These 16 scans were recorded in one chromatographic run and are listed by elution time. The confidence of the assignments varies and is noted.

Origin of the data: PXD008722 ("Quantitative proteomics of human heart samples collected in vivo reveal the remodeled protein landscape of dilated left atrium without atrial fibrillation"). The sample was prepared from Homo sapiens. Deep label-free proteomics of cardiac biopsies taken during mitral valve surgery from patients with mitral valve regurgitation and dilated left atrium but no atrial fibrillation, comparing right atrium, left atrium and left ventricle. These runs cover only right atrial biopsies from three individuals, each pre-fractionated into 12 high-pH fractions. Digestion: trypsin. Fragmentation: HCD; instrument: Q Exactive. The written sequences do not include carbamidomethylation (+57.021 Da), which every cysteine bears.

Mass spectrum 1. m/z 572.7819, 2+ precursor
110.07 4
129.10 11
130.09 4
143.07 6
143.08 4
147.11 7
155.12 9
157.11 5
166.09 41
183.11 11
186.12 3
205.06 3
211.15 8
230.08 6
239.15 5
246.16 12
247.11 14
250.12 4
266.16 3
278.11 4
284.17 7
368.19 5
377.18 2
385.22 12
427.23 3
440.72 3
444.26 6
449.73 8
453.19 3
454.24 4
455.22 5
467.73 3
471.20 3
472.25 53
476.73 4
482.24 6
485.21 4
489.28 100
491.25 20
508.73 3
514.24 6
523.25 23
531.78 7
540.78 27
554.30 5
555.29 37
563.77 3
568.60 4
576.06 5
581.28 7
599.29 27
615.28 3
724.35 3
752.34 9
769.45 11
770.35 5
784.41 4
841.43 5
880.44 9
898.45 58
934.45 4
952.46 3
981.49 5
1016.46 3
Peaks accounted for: y1+ +K 147.11, y2+ +H 284.17, y4+ +PW(diox) 599.29, y6+ +GK 784.41, y7+ +G 841.43, y8+ +G 898.45, y8++ 449.73, y9++ +M(ox) 523.25, b2+ +VM(ox) 247.11, y1-H2O+ 129.10, y1-NH3+ 130.09, y2-H2O+ 266.16, y3-NH3+ 485.21, y4-H2O+ 581.28, y9-CH4SO+ 981.49, y9-CH4SO++ 491.25, b2-CH4SO+ 183.11, b9-CH4SO+ 934.45, p-CH4SO++ 540.78, p-H2O++ 563.77, int(PW(diox)H) 453.19, imm H 110.07
ID: VM(ox)GGGKPW(diox)HK
Match confidence: probable, 90%
Backbone bonds with an ion: 7 of 9
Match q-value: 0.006

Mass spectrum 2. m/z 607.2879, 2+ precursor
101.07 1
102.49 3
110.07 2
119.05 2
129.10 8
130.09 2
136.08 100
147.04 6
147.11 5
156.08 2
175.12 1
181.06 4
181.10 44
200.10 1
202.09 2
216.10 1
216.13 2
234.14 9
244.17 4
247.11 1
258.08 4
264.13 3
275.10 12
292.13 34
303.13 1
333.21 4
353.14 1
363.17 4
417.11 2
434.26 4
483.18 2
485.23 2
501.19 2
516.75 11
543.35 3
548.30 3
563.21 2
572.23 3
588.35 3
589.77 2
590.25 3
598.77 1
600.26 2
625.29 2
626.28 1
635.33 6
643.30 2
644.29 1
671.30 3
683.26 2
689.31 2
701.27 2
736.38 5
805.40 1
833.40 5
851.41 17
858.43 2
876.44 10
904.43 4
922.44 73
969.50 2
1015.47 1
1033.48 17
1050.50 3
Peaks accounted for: y1+ +K 147.11, y2+ +S 234.14, y3+ +V 333.21, y4+ +T 434.26, y5+ +N 548.30, y6+ +S 635.33, y7+ +T 736.38, y8+ +S(fo) 851.41, y9+ +A 922.44, y10+ +Q 1050.50, b2+ +YQ 292.13, b3+ +A 363.17, y1-H2O+ 129.10, y1-NH3+ 130.09, y2-H2O+ 216.13, y8-H2O+ 833.40, y9-H2O+ 904.43, y10-NH3+ 1033.48, y10-H2O++ 516.75, b2-NH3+ 275.10, a2+ 264.13, p-NH3++ 598.77, int(QA) 200.10, int(NT) 216.10, int(TSN) 303.13, imm Q 101.07, imm Y 136.08
ID: YQAS(fo)TSNTVSK
Match confidence: probable, 90%
Backbone bonds with an ion: 10 of 10
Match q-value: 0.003

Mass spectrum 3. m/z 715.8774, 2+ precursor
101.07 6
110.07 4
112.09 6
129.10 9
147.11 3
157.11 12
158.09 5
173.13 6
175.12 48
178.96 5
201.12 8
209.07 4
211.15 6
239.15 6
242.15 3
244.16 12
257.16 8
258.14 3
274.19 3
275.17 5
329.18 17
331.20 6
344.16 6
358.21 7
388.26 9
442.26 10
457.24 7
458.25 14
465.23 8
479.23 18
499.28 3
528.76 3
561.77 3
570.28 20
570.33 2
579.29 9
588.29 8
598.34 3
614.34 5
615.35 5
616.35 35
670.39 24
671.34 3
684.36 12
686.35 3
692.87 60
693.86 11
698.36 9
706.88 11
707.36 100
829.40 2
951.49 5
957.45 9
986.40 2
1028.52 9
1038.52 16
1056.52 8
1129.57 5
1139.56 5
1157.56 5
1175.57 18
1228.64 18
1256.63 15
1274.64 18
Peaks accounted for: y1+ +R 175.12, y2+ +V 274.19, y8+ 951.49, y9+ +S 1038.52, y10+ +H 1175.57, y10++ 588.29, y11+ +V 1274.64, b7+ 829.40, b8+ +Q 957.45, b8++ 479.23, b9+ +V 1056.52, b9++ 528.76, b10+ +T 1157.56, b10++ 579.29, b11+ +V 1256.63, y1-H2O+ 157.11, y1-NH3+ 158.09, y2-NH3+ 257.16, y3-NH3+ 358.21, b2-NH3+ 239.15, b10-H2O+ 1139.56, b10-H2O++ 570.28, a9+ 1028.52, a10+ 1129.57, a11+ 1228.64, p-H2O++ 706.88, p-NH3++ 707.36, int(VT-CO) 173.13, int(VT) 201.12, int(QVT) 329.18, imm Q 101.07, imm H 110.07, imm R-NH3 112.09
ID: RVHSGT(fo)YQVTVR
Match confidence: favoured, 80%

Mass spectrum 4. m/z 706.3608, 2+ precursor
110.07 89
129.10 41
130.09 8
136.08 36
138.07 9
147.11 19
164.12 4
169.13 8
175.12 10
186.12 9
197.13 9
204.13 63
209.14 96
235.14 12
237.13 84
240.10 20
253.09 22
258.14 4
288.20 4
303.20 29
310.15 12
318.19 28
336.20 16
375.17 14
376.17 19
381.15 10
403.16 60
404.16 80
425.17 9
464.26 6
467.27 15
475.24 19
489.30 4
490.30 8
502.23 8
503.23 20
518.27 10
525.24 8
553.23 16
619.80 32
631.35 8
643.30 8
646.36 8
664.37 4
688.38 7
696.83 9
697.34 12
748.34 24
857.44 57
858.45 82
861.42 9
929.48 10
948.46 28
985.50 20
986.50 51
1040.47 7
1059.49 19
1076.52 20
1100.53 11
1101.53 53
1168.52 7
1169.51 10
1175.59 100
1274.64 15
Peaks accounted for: y1+ +K 147.11, y6+ 748.34, y7+ +I 861.42, y8+ +S 948.46, y9+ +Q 1076.52, y10+ +V 1175.59, y11+ +V 1274.64, b2+ +HV 237.13, b3+ +V 336.20, b4+ +Q 464.26, b6+ +SI 664.37, y1-H2O+ 129.10, y1-NH3+ 130.09, y2-H2O+ 258.14, y9-NH3+ 1059.49, b3-H2O+ 318.19, b6-H2O+ 646.36, a2+ 209.14, imm H 110.07
ID: HVVQSIS(fo)TQQEK
Match confidence: uncertain, 45%
Other possibilities: HVVQSIST(fo)QQEK, uncertain, 45%
These differ only in where the modification sits.

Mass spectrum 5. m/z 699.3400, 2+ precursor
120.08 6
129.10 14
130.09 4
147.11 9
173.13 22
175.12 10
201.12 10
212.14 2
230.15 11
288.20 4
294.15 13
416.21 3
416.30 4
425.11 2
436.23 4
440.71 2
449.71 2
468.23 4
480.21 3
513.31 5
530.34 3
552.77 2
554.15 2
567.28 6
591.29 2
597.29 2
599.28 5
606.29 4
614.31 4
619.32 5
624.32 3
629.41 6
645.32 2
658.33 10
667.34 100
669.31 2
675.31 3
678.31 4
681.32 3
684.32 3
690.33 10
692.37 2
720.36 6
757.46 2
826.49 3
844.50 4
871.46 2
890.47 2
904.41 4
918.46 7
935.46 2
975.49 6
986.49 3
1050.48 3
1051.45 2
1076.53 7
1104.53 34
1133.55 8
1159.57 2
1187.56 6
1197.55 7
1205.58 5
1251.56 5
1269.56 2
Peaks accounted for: y1+ +K 147.11, y2+ +M(ox) 294.15, y4+ +GE 480.21, y6+ +PT 678.31, y8+ +RT 935.46, y8++ 468.23, y9+ +D 1050.48, y10+ +F 1197.55, y10++ 599.28, b2+ +SL 201.12, b5+ +FDR 619.32, b6+ +T 720.36, b8+ +PT 918.46, b9+ +G 975.49, b10+ +E 1104.53, b10++ 552.77, b11+ +M(ox) 1251.56, y1-H2O+ 129.10, y1-NH3+ 130.09, y2-CH4SO+ 230.15, y4-CH4SO+ 416.21, y6-CH4SO+ 614.31, y8-CH4SO+ 871.46, y8-CH4SO++ 436.23, y9-CH4SO+ 986.49, y10-CH4SO+ 1133.55, y10-CH4SO++ 567.28, b11-CH4SO+ 1187.56, a2+ 173.13, a6+ 692.37, a8+ 890.47, a10+ 1076.53, p-CH4SO++ 667.34, p-H2O++ 690.33, imm F 120.08
ID: SLFDRTPTGEM(ox)K
Match confidence: secure, 99%
Backbone bonds with an ion: 9 of 11
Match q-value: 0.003

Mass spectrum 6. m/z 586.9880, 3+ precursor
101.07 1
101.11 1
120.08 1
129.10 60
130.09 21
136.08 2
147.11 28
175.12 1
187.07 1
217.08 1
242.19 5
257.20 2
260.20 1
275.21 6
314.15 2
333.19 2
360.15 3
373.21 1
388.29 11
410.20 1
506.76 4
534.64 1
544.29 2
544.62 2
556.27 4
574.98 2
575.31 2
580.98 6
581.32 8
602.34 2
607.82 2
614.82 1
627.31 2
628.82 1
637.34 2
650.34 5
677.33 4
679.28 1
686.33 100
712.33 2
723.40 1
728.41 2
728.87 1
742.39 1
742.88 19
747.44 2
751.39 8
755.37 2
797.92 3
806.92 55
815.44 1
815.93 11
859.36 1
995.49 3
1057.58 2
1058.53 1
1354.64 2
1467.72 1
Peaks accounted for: y1+ +K 147.11, y2+ +K 275.21, y3+ +L 388.29, y6+ +PFD 747.44, y10++ 602.34, y12++ +LE 723.40, y13+++ +R 534.64, b2+ +(fo)-ER 314.15, b4+ +LE 556.27, b5+ +A 627.31, b6+ +Q 755.37, b8++ +TR 506.76, b10++ +PF 628.82, b11++ +D 686.33, b12++ +L 742.88, b13++ +K 806.92, y1-H2O+ 129.10, y1-NH3+ 130.09, y2-H2O+ 257.20, b3-NH3+ 410.20, b8-NH3+ 995.49, b11-NH3+ 1354.64, b11-H2O++ 677.33, b12-NH3+ 1467.72, b13-H2O++ 797.92, p-H2O+++ 580.98, p-NH3+++ 581.32, int(LK) 242.19, int(PFD) 360.15, imm Q 101.07, imm K 101.11, imm F 120.08
ID: (fo)-ERLEAQTRPFDLKK
Match confidence: favoured, 65%

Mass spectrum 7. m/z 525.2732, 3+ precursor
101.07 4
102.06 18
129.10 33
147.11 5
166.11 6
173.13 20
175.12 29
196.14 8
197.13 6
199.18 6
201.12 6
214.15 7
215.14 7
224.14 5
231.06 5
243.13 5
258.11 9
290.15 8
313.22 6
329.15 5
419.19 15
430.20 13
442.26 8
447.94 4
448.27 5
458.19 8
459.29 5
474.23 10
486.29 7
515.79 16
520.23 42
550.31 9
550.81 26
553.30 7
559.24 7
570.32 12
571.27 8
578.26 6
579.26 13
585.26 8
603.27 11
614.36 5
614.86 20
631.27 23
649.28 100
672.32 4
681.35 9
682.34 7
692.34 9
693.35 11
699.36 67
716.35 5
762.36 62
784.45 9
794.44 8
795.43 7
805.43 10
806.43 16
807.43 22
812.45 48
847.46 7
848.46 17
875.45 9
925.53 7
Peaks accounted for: y1+ +R 175.12, y3+ +S(fo)E 419.19, y4+ +T 520.23, y5+ +E 649.28, y6+ +I 762.36, y7+ +L 875.45, b3+ +KLA 313.22, b4+ +E 442.26, b5+ +Q 570.32, b6+ +E 699.36, b7+ +L 812.45, b8+ +I 925.53, y5-H2O+ 631.27, b5-NH3+ 553.30, b6-H2O+ 681.35, b6-NH3+ 682.34, b7-H2O+ 794.44, b7-NH3+ 795.43, a7+ 784.45, int(EL-CO) 215.14, int(EL) 243.13, int(EQ) 258.11, int(AEQ) 329.15, int(AEQE) 458.19, imm Q 101.07, imm E 102.06
ID: KLAEQELIETS(fo)ER
Match confidence: probable, 85%
Backbone bonds with an ion: 9 of 12
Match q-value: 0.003

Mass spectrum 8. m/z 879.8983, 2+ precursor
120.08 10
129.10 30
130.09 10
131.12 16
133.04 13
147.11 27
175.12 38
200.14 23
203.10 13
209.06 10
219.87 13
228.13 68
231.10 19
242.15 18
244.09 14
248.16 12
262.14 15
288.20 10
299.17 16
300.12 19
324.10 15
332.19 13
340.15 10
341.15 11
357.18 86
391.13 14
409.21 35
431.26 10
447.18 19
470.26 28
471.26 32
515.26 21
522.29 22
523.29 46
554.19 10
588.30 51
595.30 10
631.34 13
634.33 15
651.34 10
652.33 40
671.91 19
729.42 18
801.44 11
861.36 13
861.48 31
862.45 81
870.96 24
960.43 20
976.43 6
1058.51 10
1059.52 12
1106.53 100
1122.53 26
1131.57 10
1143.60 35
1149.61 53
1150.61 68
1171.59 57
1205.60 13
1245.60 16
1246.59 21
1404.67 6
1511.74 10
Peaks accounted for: no assignments
ID: no reliable match

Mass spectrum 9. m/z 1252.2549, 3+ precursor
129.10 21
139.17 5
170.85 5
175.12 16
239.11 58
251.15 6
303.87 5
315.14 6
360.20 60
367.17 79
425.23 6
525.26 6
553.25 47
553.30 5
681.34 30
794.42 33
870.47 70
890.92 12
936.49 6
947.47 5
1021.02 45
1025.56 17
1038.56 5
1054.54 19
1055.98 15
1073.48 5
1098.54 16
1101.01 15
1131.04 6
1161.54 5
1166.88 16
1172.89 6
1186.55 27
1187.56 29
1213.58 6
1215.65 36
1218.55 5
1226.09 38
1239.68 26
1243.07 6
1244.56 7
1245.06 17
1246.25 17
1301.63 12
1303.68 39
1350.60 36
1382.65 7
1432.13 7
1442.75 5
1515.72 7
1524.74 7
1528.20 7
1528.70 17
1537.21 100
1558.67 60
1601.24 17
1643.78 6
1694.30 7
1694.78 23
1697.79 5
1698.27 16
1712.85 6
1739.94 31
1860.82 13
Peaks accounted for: y1+ +R 175.12, y3+ +GQ 360.20, y9+ 1073.48, y10+ +L 1186.55, y13+ +PCD 1558.67, y16+ +SSK 1860.82, y18++ +HI 1055.98, y21++ +DYV 1244.56, y23++ +PD 1350.60, y24++ +Y 1432.13, y26++ +PL 1537.21, y27++ +K 1601.24, y28++ +W 1694.30, b2+ +TH 239.11, b3+ +Q 367.17, b4+ +W 553.25, b5+ +K 681.34, b8+ +PLY 1054.54, b13+ 1643.78, b14++ +H 890.92, b15++ +I 947.47, b18++ +SSK 1098.54, b28++ 1697.79, y26-H2O++ 1528.20, y26-NH3++ 1528.70, b20-NH3++ 1218.55, a4+ 525.26, p-NH3+++ 1246.25, int(HI) 251.15, int(QW) 315.14, y10+ isotope 1187.56, y21++ isotope 1245.06
ID: THQWKPLYPDDYVHISSKPCDLHCTTVDGQR via the M+1 peak
Match confidence: secure, 99%
Backbone bonds with an ion: 15 of 30
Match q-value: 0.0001

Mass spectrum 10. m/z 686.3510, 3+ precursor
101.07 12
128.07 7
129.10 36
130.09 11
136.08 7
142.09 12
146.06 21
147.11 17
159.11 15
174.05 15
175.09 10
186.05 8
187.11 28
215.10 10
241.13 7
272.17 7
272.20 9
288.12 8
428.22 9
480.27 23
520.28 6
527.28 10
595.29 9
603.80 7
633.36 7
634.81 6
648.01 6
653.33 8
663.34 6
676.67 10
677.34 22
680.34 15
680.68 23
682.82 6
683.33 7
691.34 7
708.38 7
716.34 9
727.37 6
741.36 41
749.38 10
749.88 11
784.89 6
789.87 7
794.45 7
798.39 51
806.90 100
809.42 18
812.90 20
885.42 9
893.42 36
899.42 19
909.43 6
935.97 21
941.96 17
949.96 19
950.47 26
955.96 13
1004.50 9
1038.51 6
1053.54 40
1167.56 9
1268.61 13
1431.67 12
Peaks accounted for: y2+ +PR 272.17, y4+ +HA 480.27, y5+ +D 595.29, y6+ +L 708.38, y7+ +T 809.42, y9+ +PF 1053.54, y9++ 527.28, b4+ 520.28, b5+ +L 633.36, b8+ +S(fo)QQ 1004.50, b16++ 941.96, y16-H2O++ 955.96, p-H2O+++ 680.34, p-NH3+++ 680.68, imm Q 101.07, imm Y 136.08
ID: KYEVLS(fo)QQPFTLDHAPR
Match confidence: probable, 85%
Backbone bonds with an ion: 9 of 16
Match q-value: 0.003

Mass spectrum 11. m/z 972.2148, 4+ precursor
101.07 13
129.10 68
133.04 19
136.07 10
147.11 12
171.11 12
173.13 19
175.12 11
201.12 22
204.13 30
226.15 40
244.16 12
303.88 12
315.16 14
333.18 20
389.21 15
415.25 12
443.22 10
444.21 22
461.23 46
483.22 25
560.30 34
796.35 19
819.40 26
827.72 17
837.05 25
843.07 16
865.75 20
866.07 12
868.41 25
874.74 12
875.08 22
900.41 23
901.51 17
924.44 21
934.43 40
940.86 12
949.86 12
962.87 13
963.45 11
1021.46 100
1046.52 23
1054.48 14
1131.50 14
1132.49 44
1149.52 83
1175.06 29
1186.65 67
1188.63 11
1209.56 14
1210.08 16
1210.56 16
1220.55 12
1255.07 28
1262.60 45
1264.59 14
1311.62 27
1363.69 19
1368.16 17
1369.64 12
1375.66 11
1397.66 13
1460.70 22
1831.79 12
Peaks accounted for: y1+ +K 147.11, y2+ +G 204.13, y3+ +E 333.18, y4+ +Q 461.23, y5+ +V 560.30, y7+ +CV 819.40, y8+ +D 934.43, y9+ +S 1021.46, y10+ +Q 1149.52, y11+ +L 1262.60, b2+ +PK 226.15, b3+ +Y 389.21, b6+ +YED 796.35, b7+ +K 924.44, b16++ 868.41, b22++ 1175.06, b23++ +C 1255.07, b23+++ 837.05, b24++ +L 1311.62, b24+++ 874.74, b25++ +L 1368.16, y1-H2O+ 129.10, y3-H2O+ 315.16, y4-H2O+ 443.22, y4-NH3+ 444.21, y10-NH3+ 1132.49, int(GL) 171.11, imm Q 101.07, imm C(cam) 133.04, imm Y 136.07, b24+++ isotope 875.08
ID: PKYYEDKPQGGACAGLKEDLGACLLQSDCVVQEGK via the M+2 peak
Match confidence: secure, 99%
Backbone bonds with an ion: 17 of 34
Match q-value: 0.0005

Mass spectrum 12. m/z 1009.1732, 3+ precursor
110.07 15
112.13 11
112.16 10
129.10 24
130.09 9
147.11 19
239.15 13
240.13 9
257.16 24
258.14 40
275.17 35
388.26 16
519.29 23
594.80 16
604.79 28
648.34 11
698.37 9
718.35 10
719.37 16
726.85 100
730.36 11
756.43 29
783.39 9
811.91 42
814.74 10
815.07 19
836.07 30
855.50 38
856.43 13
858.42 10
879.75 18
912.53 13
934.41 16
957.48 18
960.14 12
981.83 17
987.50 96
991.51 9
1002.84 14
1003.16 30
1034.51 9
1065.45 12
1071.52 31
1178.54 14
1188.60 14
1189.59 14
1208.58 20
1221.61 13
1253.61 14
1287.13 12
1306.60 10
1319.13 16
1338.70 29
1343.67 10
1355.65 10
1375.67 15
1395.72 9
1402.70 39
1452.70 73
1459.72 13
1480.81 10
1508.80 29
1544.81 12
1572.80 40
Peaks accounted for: y1+ +K 147.11, y2+ +Q 275.17, y3+ +I 388.26, y4+ +M 519.29, y5+ +E 648.34, y6+ +A 719.37, y7+ +H 856.43, y8+ +T 957.48, y9+ +N 1071.52, y10+ +H 1208.58, y10++ 604.79, y11+ +F 1355.65, y12+ +P 1452.70, y12++ 726.85, y13++ +L 783.39, y14++ +G 811.91, b8+ 756.43, b9+ +V 855.50, b10+ +G 912.53, b12+ +M(ox)E 1188.60, b12++ 594.80, b14+ +VD 1402.70, b15+ +G 1459.72, b15++ 730.36, b16+ +L 1572.80, b20++ 1034.51, b24++ 1253.61, b25++ +M 1319.13, b26++ +I 1375.67, y1-H2O+ 129.10, y1-NH3+ 130.09, y2-H2O+ 257.16, y2-NH3+ 258.14, y12-NH3++ 718.35, b2-NH3+ 239.15, b14-CH4SO+ 1338.70, b15-CH4SO+ 1395.72, b16-CH4SO+ 1508.80, a16+ 1544.81, p-CH4SO+++ 987.50, p-H2O+++ 1002.84, p-NH3+++ 1003.16, imm H 110.07, b12+ isotope 1189.59
ID: VRSGVSGIVGM(ox)EVDGLPFHNTHAEMIQK via the M+1 peak
Match confidence: secure, 99%
Backbone bonds with an ion: 18 of 27
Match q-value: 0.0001

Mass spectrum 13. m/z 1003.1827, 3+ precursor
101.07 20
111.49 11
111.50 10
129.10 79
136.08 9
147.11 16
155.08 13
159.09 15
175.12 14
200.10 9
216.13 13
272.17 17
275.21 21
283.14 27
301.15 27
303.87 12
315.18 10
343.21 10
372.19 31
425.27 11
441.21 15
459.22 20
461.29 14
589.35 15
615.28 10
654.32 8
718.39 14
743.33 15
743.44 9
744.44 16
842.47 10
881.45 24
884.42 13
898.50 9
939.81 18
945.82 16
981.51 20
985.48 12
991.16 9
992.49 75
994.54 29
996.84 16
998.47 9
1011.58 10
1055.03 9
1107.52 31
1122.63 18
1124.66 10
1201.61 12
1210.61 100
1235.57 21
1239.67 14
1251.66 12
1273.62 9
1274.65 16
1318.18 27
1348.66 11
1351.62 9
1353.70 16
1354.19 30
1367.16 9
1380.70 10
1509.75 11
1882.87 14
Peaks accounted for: y1+ +K 147.11, y2+ +K 275.21, y3+ +W 461.29, y4+ +Q 589.35, y5+ +E 718.39, y6+ +Y 881.45, y7+ +L 994.54, y8+ +K 1122.63, y9+ +E 1251.66, y10+ +E 1380.70, y11+ +E 1509.75, y13++ +EE 884.42, y14+ +D 1882.87, y15++ +I 998.47, y16++ +L 1055.03, y19++ +PLT 1210.61, y20++ +K 1274.65, y21++ +S 1318.18, y22++ +A 1353.70, b3+ +ATQ 301.15, b4+ +A 372.19, b5+ +S 459.22, b9+ 898.50, b10+ +L 1011.58, b11+ +I 1124.66, b12+ +D 1239.67, b22++ 1273.62, y1-H2O+ 129.10, y19-H2O++ 1201.61, b2-H2O+ 155.08, b3-H2O+ 283.14, b5-H2O+ 441.21, p-H2O+++ 996.84, int(QA) 200.10, int(SK) 216.13, int(WK) 315.18, int(PLTL) 425.27, imm Q 101.07, imm Y 136.08, imm W 159.09, y22++ isotope 1354.19
ID: ATQASKPLTLIDEEEEEKLYEQWKK via the M+1 peak
Match confidence: secure, 99%
Backbone bonds with an ion: 19 of 24
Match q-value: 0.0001

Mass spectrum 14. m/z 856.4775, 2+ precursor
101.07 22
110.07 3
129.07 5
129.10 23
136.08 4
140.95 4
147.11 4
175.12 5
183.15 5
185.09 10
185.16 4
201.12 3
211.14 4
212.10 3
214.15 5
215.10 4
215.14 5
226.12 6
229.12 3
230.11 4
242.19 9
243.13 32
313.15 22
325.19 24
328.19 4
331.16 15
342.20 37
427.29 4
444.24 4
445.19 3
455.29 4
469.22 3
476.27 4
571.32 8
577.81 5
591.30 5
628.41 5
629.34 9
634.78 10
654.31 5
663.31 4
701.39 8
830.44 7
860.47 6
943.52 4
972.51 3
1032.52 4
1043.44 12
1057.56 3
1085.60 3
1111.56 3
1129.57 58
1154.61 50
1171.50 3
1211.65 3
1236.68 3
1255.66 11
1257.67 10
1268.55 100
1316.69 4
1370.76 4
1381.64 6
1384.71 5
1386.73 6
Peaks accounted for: y1+ +K 147.11, y4+ +LTS(fo) 476.27, y5+ +D 591.30, y8+ +LGV 860.47, y10+ +GD 1032.52, y11+ +P 1129.57, y12+ +K 1257.67, y12++ 629.34, y13+ +I 1370.76, b2+ +IE 243.13, b3+ +V 342.20, b4+ +I 455.29, b12+ 1236.68, y1-H2O+ 129.10, y11-H2O+ 1111.56, a2+ 215.14, a4+ 427.29, int(VDL) 328.19, int(DLTS(fo)) 445.19
ID: IEVIKPGDLGVDLTS(fo)K
Match confidence: uncertain, 55%
Other possibilities: IEVIKPGDLGVDLT(fo)SK, outside chance, 35%
These differ only in where the modification sits.

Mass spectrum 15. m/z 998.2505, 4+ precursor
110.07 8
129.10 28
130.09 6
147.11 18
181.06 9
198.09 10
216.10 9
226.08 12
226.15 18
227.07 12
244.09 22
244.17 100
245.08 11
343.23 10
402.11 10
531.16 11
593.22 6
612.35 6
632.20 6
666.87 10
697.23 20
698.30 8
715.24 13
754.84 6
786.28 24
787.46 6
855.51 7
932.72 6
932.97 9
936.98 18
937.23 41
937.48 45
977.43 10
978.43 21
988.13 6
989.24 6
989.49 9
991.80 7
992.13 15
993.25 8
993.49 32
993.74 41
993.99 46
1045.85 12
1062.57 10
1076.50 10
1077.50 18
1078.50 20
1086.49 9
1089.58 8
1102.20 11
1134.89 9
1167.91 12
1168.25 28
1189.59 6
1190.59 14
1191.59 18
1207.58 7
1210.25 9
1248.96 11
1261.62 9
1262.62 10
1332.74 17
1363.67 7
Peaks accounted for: y1+ +K 147.11, y2+ +P 244.17, y3+ +V 343.23, y7+ 855.51, y12+ 1332.74, y12++ 666.87, y14++ +IK 787.46, y18++ 1062.57, y32++++ 936.98, b2+ +QD 244.09, y1-H2O+ 129.10, y1-NH3+ 130.09, y2-H2O+ 226.15, b2-H2O+ 226.08, b2-NH3+ 227.07, a2+ 216.10, p-H2O++++ 993.25, p-NH3++++ 993.49, imm H 110.07, y32++++ isotope 937.23, y32++++ 2nd isotope 937.48, p-NH3++++ isotope 993.74, p-NH3++++ 2nd isotope 993.99
ID: QDPGTELLHCENEDLICFKDIKPAATHHYLVVPK via the M+2 peak
Match confidence: probable, 85%
Backbone bonds with an ion: 8 of 33
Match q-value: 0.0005

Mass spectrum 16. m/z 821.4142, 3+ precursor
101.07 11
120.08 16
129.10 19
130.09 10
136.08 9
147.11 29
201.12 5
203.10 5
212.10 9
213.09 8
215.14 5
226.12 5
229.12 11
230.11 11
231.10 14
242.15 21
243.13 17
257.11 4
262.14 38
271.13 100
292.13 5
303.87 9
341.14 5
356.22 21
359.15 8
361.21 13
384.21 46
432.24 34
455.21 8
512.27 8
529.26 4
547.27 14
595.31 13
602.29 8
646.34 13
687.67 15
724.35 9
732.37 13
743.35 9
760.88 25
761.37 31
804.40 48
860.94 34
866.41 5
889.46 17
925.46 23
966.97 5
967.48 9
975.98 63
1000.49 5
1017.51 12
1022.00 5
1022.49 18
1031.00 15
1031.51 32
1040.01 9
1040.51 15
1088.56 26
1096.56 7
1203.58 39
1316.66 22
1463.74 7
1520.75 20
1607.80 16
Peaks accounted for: y1+ +K 147.11, y2+ +D 262.14, y3+ +V 361.21, y4+ +A 432.24, y5+ +D 547.27, y6+ +V 646.34, y7+ +D 761.37, y8+ +K 889.46, y9+ +Q 1017.51, y10+ +A 1088.56, y11+ +D 1203.58, y11++ 602.29, y12+ +L 1316.66, y13+ +F 1463.74, y13++ 732.37, y14+ +G 1520.75, y14++ 760.88, y15+ +S 1607.80, y15++ 804.40, y16++ +L 860.94, y17++ +E 925.46, y18++ +T 975.98, y19++ +Q 1040.01, y20++ +L 1096.56, b2+ +(fo)-EL 271.13, b3+ +L 384.21, b4+ +Q 512.27, y1-H2O+ 129.10, y1-NH3+ 130.09, y5-H2O+ 529.26, y7-H2O+ 743.35, y9-NH3+ 1000.49, y18-NH3++ 967.48, y19-H2O++ 1031.00, y19-NH3++ 1031.51, b5-H2O+ 595.31, b6-H2O+ 724.35, a2+ 243.13, a3+ 356.22, int(LS) 201.12, int(TE-CO) 203.10, int(QT-H2O) 212.10, int(TE-H2O) 213.09, int(LD) 229.12, int(QT) 230.11, int(TE) 231.10, int(LQ) 242.15, int(SGF) 292.13, int(QTE-H2O) 341.14, int(QTE) 359.15, imm Q 101.07, imm F 120.08, y19++ isotope 1040.51
ID: (fo)-ELLQTELSGFLDAQKDVDAVDK
Match confidence: probable, 90%
Backbone bonds with an ion: 20 of 21
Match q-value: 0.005